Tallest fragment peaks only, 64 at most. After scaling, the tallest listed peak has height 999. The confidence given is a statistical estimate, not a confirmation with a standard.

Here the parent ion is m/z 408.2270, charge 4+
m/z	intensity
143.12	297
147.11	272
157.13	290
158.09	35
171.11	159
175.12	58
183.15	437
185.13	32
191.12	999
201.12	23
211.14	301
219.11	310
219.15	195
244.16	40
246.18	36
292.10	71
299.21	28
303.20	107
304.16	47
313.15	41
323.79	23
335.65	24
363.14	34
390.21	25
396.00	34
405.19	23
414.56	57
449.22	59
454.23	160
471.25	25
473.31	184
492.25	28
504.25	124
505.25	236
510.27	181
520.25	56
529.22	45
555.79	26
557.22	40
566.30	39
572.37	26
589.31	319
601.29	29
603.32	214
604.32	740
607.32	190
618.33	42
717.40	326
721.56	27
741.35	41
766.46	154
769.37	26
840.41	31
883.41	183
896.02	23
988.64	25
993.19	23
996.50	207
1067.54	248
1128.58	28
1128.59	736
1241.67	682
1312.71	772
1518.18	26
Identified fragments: 143.12 internal VA-CO | 147.11 y1+ | 157.13 internal AI-CO | 171.11 internal VA | 185.13 internal AI | 191.12 a2+ | 219.11 b2+ | 246.18 y2+ | 292.10 internal GD[Dehydrated]H | 303.20 y3+ | 363.14 internal GD[Dehydrated]HA | 405.19 internal IGD[Dehydrated]H | 414.56 y13+++ | 473.31 y5+ | 555.79 y12-H2O++ | 572.37 y6+ | 766.46 y8+ | 1128.59 y12+ | 1241.67 y13+ | 1312.71 y14+
Proposed peptide: AFVAIGD[Dehydrated]HAGHVGLGVK, probability 85% or something else, probability 15%
Monoisotopic mass: 1628.8787 Da | Precursor error: +0.1 ppm | Matched intensity: 51% | Backbone bonds with an ion: 10 of 16 | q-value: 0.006 | Source protein: Small ribosomal subunit protein uS5 (rps-2, P51403) | Order taken from the database: A1-F2, G6-A9, G10-H11, G13-L14

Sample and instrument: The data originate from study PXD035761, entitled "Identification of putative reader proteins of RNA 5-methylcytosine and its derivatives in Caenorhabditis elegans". The sample derives from Caenorhabditis elegans. Sample conditions: material: whole worm lysate, RNA bait pulldown; time: gravid adult; medium: NGM plates with E. coli HB101. The protease used was trypsin. Instrument of acquisition: Q Exactive. Note that fragments of known charge are reported as if singly charged.